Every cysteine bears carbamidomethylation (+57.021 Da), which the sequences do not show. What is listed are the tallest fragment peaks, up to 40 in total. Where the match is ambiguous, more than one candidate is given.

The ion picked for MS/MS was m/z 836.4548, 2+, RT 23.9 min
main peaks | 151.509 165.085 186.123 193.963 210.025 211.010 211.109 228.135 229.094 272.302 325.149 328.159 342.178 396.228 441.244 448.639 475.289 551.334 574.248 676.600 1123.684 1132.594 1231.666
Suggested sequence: INNVVTTNNNITVQK
Posterior probability: 90%
Mods: none
Monoisotopic mass: 1670.8951 Da
Error: -0.1 ppm
Explained intensity: 62%
Cleavages seen: 5 of 14
Stretches of unproven order: I1-N2, T6-I11, T12-K15
Explained peaks: y11 at 1231.666 | y10 at 1132.594 | b3 at 342.178 | b2 at 228.135 | int(NNV) at 328.159 | int(NN) at 229.094 | y4 at 475.289 | b4 at 441.244 | b2-NH3 at 211.109 | b3-NH3 at 325.149

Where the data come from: Sample conditions: organism: Plasmodium falciparum. Digestion of the proteins employed trypsin. The spectra were recorded with HCD fragmentation.